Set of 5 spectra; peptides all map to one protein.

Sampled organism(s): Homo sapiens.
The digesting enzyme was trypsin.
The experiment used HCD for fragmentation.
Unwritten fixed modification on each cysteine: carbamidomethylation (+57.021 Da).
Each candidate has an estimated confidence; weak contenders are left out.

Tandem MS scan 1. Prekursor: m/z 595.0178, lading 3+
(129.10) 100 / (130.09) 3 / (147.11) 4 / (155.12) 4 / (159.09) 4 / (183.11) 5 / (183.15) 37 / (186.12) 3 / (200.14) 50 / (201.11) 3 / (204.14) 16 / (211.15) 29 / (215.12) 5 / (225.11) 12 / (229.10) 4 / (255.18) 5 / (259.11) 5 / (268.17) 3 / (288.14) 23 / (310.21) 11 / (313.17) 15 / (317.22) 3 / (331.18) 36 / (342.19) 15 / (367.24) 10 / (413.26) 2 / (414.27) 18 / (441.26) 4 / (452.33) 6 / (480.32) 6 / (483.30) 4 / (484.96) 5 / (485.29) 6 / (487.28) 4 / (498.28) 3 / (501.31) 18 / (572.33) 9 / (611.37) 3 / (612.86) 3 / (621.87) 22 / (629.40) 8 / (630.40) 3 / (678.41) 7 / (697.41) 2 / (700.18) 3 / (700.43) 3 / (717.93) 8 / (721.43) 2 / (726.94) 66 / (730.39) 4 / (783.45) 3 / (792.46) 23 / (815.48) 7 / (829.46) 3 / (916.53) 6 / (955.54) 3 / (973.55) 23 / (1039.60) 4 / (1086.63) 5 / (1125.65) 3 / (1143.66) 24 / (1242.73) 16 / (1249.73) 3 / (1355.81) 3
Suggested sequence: AKMPIVGLGTWKSPLGK, very high
Fragment annotation: y1 (147.11); y2 (204.14); y3 (317.22); y4 (414.27); y5 (501.31); y6 (629.40); y7 (815.48); y8 (916.53); y9 (973.55); y9 2+ (487.28); y10 (1086.63); y11 (1143.66); y11 2+ (572.33); y12 (1242.73); y12 2+ (621.87); y13 (1355.81); y13 2+ (678.41); y14 2+ (726.94); y14 3+ (484.96); y15 2+ (792.46); b2 (200.14); b3 (331.18); b7 (697.41); y1-H2O (129.10); y1-NH3 (130.09); y2-H2O (186.12); y5-H2O (483.30); y9-H2O (955.54); y11-H2O (1125.65); y12-H2O 2+ (612.86); y14-H2O 2+ (717.93); y15-H2O 2+ (783.45); b2-NH3 (183.11); b3-H2O (313.17); internal-PI-CO (183.15); internal-MP-CO (201.11); internal-PI (211.15); internal-MP (229.10); internal-PLG (268.17); internal-PIV (310.21); internal-MPI (342.19); internal-PIVG (367.24); internal-MPIV (441.26); internal-PIVGL (480.32); W immonium (159.09); y14 3+ iso1 (485.29)

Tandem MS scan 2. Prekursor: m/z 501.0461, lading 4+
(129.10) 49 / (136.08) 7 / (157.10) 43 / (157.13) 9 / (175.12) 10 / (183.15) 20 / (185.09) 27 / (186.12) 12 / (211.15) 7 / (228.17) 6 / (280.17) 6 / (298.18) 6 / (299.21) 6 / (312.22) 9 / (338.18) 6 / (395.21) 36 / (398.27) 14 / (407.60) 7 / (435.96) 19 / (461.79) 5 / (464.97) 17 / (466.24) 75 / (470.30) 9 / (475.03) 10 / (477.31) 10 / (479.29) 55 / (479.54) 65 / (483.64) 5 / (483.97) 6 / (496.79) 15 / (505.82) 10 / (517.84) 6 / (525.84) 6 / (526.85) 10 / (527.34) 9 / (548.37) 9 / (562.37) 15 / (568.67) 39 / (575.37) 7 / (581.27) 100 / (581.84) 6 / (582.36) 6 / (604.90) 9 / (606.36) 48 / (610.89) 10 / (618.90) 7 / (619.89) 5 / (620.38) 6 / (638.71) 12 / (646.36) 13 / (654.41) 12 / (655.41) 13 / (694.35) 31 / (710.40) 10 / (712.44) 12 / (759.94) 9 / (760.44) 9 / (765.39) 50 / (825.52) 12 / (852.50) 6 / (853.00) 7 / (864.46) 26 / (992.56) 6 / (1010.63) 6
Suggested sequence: SPLGKVKEAVKVAIDAGYR, very high
Fragment annotation: y1 (175.12); y2 (338.18); y3 (395.21); y4 (466.24); y5 (581.27); y6 (694.35); y7 (765.39); y8 (864.46); y9 (992.56); y9 2+ (496.79); y11 2+ (581.84); y12 2+ (646.36); y13 2+ (710.40); y14 2+ (759.94); y16 2+ (852.50); y16 3+ (568.67); y17 3+ (606.36); y18 3+ (638.71); y18 4+ (479.29); b2 (185.09); b3 (298.18); b13 2+ (654.41); b3-H2O (280.17); a2 (157.10); internal-PL-CO (183.15); internal-GK (186.12); internal-PL (211.15); internal-KV (228.17); internal-LGK (299.21); Y immonium (136.08); y18 4+ iso1 (479.54); y14 2+ iso1 (760.44); y16 2+ iso1 (853.00)

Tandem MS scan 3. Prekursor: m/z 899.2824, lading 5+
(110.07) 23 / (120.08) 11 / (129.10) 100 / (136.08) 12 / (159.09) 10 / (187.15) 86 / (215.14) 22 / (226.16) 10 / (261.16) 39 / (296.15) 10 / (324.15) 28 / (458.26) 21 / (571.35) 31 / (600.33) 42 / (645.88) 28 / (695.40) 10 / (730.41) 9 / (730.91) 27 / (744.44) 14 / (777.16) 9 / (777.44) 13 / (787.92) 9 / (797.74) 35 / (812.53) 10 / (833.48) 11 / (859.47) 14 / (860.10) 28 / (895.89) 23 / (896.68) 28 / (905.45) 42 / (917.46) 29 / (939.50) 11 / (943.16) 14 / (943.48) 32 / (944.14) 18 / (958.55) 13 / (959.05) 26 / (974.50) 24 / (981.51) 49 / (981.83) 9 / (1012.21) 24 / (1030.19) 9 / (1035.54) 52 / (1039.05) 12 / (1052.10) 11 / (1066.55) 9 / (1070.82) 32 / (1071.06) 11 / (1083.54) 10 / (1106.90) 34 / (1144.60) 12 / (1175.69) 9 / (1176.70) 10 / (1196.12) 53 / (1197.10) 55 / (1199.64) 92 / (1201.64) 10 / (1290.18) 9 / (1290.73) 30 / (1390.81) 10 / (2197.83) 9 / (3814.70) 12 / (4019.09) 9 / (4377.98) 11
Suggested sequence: TLKDLKLSYLDVYLIHWPQGFKSGDDLFPKDDKGNAIGGK, very high
Fragment annotation: y3 (261.16); y8 (744.44); y9 (859.47); y10 (974.50); y12 (1199.64); y12 2+ (600.33); y14 2+ (730.41); y15 2+ (787.92); y18 2+ (917.46); y19 2+ (981.51); y21 2+ (1083.54); y23 2+ (1196.12); y23 3+ (797.74); y25 3+ (905.45); y26 3+ (943.16); b2 (215.14); b4 (458.26); b5 (571.35); b7 (812.53); b10 (1175.69); b11 (1290.73); b11 2+ (645.88); b12 2+ (695.40); b14 2+ (833.48); b16 2+ (958.55); y1-H2O (129.10); a2 (187.15); p-NH3 5+ (895.89); internal-PK (226.16); internal-HW-CO (296.15); internal-HW (324.15); H immonium (110.07); F immonium (120.08); Y immonium (136.08); W immonium (159.09); b16 2+ iso1 (959.05); b10 iso1 (1176.70)

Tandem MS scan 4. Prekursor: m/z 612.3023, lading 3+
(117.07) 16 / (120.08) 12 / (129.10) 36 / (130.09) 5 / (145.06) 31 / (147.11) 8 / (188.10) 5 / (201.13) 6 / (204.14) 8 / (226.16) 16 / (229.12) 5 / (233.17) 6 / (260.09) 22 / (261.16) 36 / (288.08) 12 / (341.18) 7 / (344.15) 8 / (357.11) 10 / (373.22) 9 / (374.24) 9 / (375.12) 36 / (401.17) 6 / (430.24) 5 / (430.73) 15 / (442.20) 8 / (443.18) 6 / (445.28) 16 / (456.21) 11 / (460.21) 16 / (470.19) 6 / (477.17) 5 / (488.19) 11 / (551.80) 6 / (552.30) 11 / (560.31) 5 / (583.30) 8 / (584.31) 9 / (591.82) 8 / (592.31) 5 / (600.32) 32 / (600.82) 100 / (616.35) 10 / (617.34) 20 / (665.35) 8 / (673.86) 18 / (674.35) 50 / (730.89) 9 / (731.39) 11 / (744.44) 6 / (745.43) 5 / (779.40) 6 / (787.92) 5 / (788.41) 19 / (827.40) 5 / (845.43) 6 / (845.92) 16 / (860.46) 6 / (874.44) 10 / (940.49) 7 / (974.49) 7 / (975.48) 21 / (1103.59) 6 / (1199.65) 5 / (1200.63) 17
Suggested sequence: SGDDLFPKDDKGN[Deamidated]AIGGK, very high
Fragment annotation: y1 (147.11); y2 (204.14); y3 (261.16); y4 (374.24); y5 (445.28); y6 (560.31); y7 (617.34); y8 (745.43); y8 2+ (373.22); y9 (860.46); y9 2+ (430.73); y10 (975.48); y11 (1103.59); y11 2+ (552.30); y12 (1200.63); y12 2+ (600.82); y13 2+ (674.35); y14 2+ (730.89); y15 2+ (788.41); y16 2+ (845.92); y17 2+ (874.44); y17 3+ (583.30); b2 (145.06); b3 (260.09); b4 (375.12); b5 (488.19); y1-H2O (129.10); y1-NH3 (130.09); y12-H2O 2+ (591.82); y12-NH3 2+ (592.31); y13-H2O 2+ (665.35); y15-H2O 2+ (779.40); b4-H2O (357.11); b5-H2O (470.19); a2 (117.07); a5 (460.21); internal-DL-CO (201.13); internal-PK (226.16); internal-DL (229.12); internal-GDD (288.08); internal-PKD (341.18); internal-DDL (344.15); internal-GDDL (401.17); internal-PKDDK (584.31); F immonium (120.08); y14 2+ iso1 (731.39)

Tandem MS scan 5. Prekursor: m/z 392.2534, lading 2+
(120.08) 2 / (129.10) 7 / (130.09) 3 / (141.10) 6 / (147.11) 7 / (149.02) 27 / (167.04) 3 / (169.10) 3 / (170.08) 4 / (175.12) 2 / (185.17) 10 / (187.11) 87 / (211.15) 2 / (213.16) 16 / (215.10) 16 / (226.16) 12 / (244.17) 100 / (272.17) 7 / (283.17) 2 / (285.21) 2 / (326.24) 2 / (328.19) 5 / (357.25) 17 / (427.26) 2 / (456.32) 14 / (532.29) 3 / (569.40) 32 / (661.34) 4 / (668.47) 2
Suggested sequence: N[Deamidated]VIVIPK, very high
Fragment annotation: y1 (147.11); y2 (244.17); y3 (357.25); y4 (456.32); y5 (569.40); y5 2+ (285.21); y6 (668.47); b2 (215.10); b3 (328.19); b4 (427.26); y1-H2O (129.10); y1-NH3 (130.09); y2-H2O (226.16); a2 (187.11); internal-VI-CO (185.17); internal-IP (211.15); internal-VI (213.16); internal-IVI (326.24)

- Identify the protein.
  Aldo-keto reductase family 1 member B10 (AKR1B10, O60218).

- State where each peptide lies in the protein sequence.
  AKMPIVGLGTWKSPLGK (11-27), SPLGKVKEAVKVAIDAGYR (23-41), TLKDLKLSYLDVYLIHWPQGFKSGDDLFPKDDKGNAIGGK (96-135), SGDDLFPKDDKGNAIGGK (118-135), NVIVIPK (257-263).

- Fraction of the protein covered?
  The covered part amounts to 78 of 316 residues (25%).